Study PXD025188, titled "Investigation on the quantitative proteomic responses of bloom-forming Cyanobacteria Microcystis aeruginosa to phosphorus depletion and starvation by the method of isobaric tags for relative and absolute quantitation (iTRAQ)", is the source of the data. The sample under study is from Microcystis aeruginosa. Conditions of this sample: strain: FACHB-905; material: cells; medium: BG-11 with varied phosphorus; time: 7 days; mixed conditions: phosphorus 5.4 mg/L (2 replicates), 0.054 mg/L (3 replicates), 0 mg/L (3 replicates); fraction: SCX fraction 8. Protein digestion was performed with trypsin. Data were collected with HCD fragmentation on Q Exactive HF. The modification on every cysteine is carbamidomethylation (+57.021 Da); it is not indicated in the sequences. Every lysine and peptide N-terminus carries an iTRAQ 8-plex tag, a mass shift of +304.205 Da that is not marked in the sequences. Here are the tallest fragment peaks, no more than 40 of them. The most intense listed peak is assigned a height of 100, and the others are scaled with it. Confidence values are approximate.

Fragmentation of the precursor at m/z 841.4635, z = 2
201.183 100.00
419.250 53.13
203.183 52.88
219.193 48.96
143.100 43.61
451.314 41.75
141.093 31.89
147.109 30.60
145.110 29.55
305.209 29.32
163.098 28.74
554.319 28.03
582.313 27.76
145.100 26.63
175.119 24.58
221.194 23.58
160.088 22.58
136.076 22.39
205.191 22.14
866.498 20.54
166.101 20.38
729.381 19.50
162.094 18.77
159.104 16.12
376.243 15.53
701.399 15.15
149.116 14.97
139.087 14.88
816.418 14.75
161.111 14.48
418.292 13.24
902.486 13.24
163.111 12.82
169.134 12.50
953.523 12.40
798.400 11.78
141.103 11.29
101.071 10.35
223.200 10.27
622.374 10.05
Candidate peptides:
1. NYFSPFGNK [secure]
Theoretical neutral mass: 1680.9085 Da
Error: +2.3 ppm
Matched intensity: 31%
Protein match: Pilus biogenesis protein (pilB, B0JN67)
Residues: 15-23
Protein's organism: Microcystis aeruginosa
Observed mass: 1680.912 Da
Residues the ladder does not order: P5-F6, G7-N8
Peak labels: 136.076 [immonium Y] | 305.209 [tag ion] | 419.250 [b1] | 451.314 [y1] | 554.319 [a2] | 582.313 [b2] | 622.374 [y3] | 701.399 [a3] | 729.381 [b3] | 798.400 [b4-18] | 816.418 [b4] | 866.498 [y5] | 953.523 [y6]